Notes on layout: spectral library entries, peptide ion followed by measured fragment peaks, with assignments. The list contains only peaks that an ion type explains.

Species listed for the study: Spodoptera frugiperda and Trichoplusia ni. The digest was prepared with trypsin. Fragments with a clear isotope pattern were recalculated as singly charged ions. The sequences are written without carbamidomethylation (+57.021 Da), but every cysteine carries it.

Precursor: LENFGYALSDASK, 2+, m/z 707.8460
m/z: 120.081 Int.: 8 = immonium F
m/z: 129.102 Int.: 3 = y1-H2O+
m/z: 136.076 Int.: 9 = immonium Y
m/z: 147.112 Int.: 3 = y1+
m/z: 215.139 Int.: 39 = a2+
m/z: 226.082 Int.: 4 = internal-EN-H2O
m/z: 234.123 Int.: 23 = internal-NF-CO
m/z: 234.145 Int.: 4 = y2+
m/z: 243.134 Int.: 37 = b2+
m/z: 244.092 Int.: 4 = internal-EN
m/z: 262.119 Int.: 5 = internal-NF
m/z: 305.183 Int.: 13 = y3+
m/z: 319.139 Int.: 3 = internal-NFG
m/z: 357.178 Int.: 22 = b3+
m/z: 420.210 Int.: 8 = y4+
m/z: 507.241 Int.: 30 = y5+
m/z: 620.324 Int.: 22 = y6+
m/z: 691.363 Int.: 42 = y7+
m/z: 854.423 Int.: 32 = y8+
m/z: 893.438 Int.: 4 = y9-H2O+
m/z: 911.449 Int.: 100 = y9+
m/z: 1058.524 Int.: 21 = y10+
m/z: 1155.536 Int.: 3 = y11-NH3+
m/z: 1172.568 Int.: 43 = y11+
Confidence in the match: 99%